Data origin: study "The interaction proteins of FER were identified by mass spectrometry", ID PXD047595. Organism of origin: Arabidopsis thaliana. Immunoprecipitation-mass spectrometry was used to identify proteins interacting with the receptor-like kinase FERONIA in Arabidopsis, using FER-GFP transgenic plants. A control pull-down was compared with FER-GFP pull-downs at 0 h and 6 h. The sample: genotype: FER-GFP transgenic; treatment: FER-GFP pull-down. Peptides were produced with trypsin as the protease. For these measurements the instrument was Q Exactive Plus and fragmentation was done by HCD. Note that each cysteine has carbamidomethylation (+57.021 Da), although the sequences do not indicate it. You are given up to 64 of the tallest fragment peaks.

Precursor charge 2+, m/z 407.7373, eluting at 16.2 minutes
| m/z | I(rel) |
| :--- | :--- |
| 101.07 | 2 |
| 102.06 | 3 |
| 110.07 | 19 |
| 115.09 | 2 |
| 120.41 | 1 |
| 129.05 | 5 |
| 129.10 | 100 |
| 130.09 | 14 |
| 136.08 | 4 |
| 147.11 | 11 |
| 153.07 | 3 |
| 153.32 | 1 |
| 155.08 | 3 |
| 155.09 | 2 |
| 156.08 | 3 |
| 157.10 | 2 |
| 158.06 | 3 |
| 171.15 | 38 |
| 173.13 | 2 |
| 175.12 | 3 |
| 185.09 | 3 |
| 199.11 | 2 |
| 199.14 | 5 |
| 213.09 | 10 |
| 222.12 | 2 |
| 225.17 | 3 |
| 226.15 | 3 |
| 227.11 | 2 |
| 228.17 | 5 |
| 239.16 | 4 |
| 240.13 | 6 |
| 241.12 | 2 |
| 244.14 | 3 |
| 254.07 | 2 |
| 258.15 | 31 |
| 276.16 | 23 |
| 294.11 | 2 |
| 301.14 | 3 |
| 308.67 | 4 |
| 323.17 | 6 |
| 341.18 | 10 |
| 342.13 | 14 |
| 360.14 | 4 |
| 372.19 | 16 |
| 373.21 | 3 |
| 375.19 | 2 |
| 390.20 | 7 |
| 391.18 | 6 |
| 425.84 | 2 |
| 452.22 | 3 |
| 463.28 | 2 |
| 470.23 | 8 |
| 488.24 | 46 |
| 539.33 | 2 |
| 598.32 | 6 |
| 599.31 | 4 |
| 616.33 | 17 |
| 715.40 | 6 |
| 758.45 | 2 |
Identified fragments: {"y1-H2O": 129.10, "y4": 488.24, "a2": 171.15, "y2-H2O": 258.15, "y2": 276.16, "y5": 616.33, "y1-NH3": 130.09, "int PDE": 342.13, "y1": 147.11, "int PD": 213.09, "int KPD": 341.18, "y4-H2O": 470.23, "y3": 391.18, "y5-H2O": 598.32, "y6": 715.40, "int VK": 228.17, "b2": 199.14, "y5++": 308.67, "immonium E": 102.06, "int KP": 226.15, "int PD-CO": 185.09, "b5": 539.33}
Sequence: VVKPDEK
Conf.: almost certain, 99%
Other contenders: n/a
Formula: C36H63N9O12
Precursor mass error: +0.5 ppm
Share of listed intensity explained: 73%
Backbone bonds with an ion: 6 of 6
Measured neutral mass: 813.460 Da
Order not fixed by the main ion series: none